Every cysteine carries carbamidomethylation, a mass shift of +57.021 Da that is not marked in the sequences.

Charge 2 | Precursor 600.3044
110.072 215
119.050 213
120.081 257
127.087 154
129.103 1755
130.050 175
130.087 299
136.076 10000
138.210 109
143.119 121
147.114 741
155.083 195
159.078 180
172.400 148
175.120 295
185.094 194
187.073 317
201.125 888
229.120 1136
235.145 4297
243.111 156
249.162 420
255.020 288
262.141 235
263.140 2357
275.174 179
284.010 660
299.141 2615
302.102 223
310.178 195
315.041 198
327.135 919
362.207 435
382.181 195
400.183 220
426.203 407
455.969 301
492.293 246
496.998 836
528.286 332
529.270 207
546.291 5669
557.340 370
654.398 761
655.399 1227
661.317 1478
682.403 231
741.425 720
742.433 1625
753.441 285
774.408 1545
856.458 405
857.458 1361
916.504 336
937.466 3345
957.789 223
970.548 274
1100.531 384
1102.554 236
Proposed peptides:
  VYYLDPSSQK | secure
Modified residues: none
Mass error: +6.0 ppm
Intensity explained: 73%
Neutral mass: 1198.594 Da
Order taken from the database: P6-S7
Interpreted peaks:
mz,ion
129.103,y1-H2O
130.087,y1-NH3
136.076,immonium Y
147.114,y1
185.094,int(PS)
201.125,int(LD-CO)
229.120,int(LD)
235.145,a2
263.140,b2
275.174,y2
299.141,int(YY-CO)
327.135,int(YY)
362.207,y3
400.183,int(PSSQ)
426.203,b3
528.286,y5-H2O
529.270,y5-NH3
546.291,y5
661.317,y6
774.408,y7
937.466,y8
1100.531,y9

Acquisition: organism=Homo sapiens. Fragmentation was carried out by HCD.